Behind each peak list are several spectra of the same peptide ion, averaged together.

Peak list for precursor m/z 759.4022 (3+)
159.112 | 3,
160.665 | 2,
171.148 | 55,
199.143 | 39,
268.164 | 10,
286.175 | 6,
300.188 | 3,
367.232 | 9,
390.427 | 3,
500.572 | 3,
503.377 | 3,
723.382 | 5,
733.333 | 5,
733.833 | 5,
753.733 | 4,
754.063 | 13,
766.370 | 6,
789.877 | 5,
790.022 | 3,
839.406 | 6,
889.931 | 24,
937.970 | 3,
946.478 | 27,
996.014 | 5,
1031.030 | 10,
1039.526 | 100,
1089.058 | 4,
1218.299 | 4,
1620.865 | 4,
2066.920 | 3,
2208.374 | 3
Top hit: VVSVLTVLH[Oxidation]QDW[Oxidation]LNGKEYK[Oxidation] 0.90
Modified residues: oxidation on H9, oxidation on W12 and oxidation on K19 | Calculated monoisotopic mass: 2275.1848 Da | Share of listed intensity explained: 81% | Order not fixed by the main ion series: H9-K19
What each peak is:
| m/z | ion |
|---|---|
| 1039.53 | y17++ |
| 171.15 | a2 |
| 199.14 | b2 |
| 946.48 | y15++ |
| 889.93 | y14++ |
| 268.16 | b3-H2O |
| 367.23 | b4-H2O |
| 839.41 | y13++ |
| 286.18 | b3 |
| 996.01 | y16++ |
| 733.83 | y11++ isotope |
| 789.88 | y12++ |
| 733.33 | y11++ |
| 1089.06 | y18++ |
| 937.97 | y15-NH3++ |
| 300.19 | internal-SVL |

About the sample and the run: How were the ions fragmented? By HCD.